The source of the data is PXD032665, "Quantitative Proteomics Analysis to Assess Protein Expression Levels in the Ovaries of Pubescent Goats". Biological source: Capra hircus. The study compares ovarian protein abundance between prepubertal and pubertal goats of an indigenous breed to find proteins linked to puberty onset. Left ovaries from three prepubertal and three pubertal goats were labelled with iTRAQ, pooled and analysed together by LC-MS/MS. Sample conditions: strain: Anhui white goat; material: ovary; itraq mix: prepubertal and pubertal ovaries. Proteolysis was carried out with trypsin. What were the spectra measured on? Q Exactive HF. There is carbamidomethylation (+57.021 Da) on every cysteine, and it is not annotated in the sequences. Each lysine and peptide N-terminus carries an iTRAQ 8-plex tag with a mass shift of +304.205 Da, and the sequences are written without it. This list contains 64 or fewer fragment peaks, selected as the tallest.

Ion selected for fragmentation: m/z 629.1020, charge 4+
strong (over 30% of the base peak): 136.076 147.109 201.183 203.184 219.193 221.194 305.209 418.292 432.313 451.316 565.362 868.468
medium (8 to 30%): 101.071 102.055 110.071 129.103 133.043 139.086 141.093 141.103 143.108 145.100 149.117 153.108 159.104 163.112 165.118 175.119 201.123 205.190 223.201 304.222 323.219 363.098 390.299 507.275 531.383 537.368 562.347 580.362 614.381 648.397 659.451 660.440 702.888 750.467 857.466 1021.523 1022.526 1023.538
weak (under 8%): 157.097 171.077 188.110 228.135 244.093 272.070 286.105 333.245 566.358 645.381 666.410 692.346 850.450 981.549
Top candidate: LFTSDLQDKNEYK [almost certain, 99%]
Chemical formula: C92[13C]21H181N26[15N]3O34
Theoretical neutral mass: 2512.3941 Da
Precursor error: -6.1 ppm
Share of listed intensity explained: 39%
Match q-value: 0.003
Organism: Capra hircus
Fragment assignments: 451.316 (y1 +K), 614.381 (y2 +Y), 857.466 (y4 +NE), 645.381 (y5++ +K), 702.888 (y6++ +D), 418.292 (b1 +L), 565.362 (b2 +F), 666.410 (b3 +T), 868.468 (b5 +SD), 981.549 (b6 +L), 648.397 (b3-H2O), 850.450 (b5-H2O), 1023.538 (b12-NH3++), 390.299 (a1), 537.368 (a2), 101.071 (imm. Q), 102.055 (imm. E), 136.076 (imm. Y), 305.209 (tag ion)